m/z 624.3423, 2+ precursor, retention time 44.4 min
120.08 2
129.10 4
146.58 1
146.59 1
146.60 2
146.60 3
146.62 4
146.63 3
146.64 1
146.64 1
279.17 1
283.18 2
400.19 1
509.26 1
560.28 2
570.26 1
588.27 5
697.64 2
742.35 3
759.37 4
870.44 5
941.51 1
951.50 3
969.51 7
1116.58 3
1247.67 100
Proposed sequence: RQDSTPGKVFL [99%]
Modified residues: none
Chemical formula: C55H90N16O17
Theoretical neutral mass: 1246.6670 Da
Bonds covered: 6 of 10
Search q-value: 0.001
Fragment annotation:
| m/z | ion |
|---|---|
| 1247.67 | prec |
| 969.51 | b9 |
| 870.44 | b8 |
| 588.27 | b5 |
| 742.35 | b7 |
| 1116.58 | b10 |
| 951.50 | b9-H2O |
| 120.08 | immonium F |
| 560.28 | a5 |
| 400.19 | b3 |
| 941.51 | a9 |
| 279.17 | y2 |
| 570.26 | b5-H2O |

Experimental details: The analysed material came from Homo sapiens. The sample: run type: fraction series; strain: SK-N-MC expressing HLA-A*02:01; material: cells; health: Ewing sarcoma; treatment: untreated; extract: HLA class I peptides (bb7.2 immunoprecipitation); fraction: 10. These peptides were analyzed without prior protease digestion. MS instrument: Orbitrap Fusion.